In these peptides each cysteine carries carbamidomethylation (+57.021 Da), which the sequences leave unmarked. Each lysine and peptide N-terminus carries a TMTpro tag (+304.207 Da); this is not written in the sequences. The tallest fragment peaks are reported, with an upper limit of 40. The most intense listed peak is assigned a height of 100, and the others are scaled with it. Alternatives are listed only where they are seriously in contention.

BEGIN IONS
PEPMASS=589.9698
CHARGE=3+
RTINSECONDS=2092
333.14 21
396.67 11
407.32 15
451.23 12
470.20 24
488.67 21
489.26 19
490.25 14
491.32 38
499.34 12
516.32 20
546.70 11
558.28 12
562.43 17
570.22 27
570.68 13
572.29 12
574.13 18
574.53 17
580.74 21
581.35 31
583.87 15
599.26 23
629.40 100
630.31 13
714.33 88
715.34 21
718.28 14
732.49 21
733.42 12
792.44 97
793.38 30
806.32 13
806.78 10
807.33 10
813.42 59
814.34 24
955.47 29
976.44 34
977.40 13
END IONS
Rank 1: GPGLYYVDEHGTR [99%]
Molecular formula: C73[13C]7H119N19[15N]2O24 | Monoisotopic mass: 1766.8912 Da | Mass error: -2.1 ppm | Bonds covered: 8 of 12 | Protein match: Proteasome subunit beta type-8 (PSMB8, P28062) | Protein positions: 180-192 | Measured neutral mass: 1766.888 Da | Stretches of unproven order: G1-G3, G11-R13
Assigned peaks:
y3 333.14
y7²⁺ 407.32
y4 470.20
y8²⁺ 488.67
b3 516.32
y9²⁺ 570.22
y5 599.26
b4 629.40
b4+i 630.31
y6 714.33
y6+i 715.34
b10²⁺ 718.28
b5 792.44
b5+i 793.38
y7 813.42
y7+i 814.34
b6 955.47
y8 976.44
y8+i 977.40

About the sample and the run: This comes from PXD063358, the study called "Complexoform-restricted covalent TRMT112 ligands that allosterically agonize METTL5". The biological material was derived from Homo sapiens. The sample: strain: Ramos; material: cells; extract: streptavidin enrichment of probe-labelled proteins (protein-directed ABPP); method: TMT multiplex, MS3, Orbitrap; multiplexed conditions: DMSO or competitors FWG-1A, FWG-1B, FWG-2A, FWG-2B (50 µM, 3 h) followed by alkyne probes FWG-3A, FWG-3B, FWG-4A, FWG-4B (10 µM, 1 h); fraction: 06. Digested with trypsin. Fragmentation | CID. MS2 resolution: low (0.5 m/z tolerance).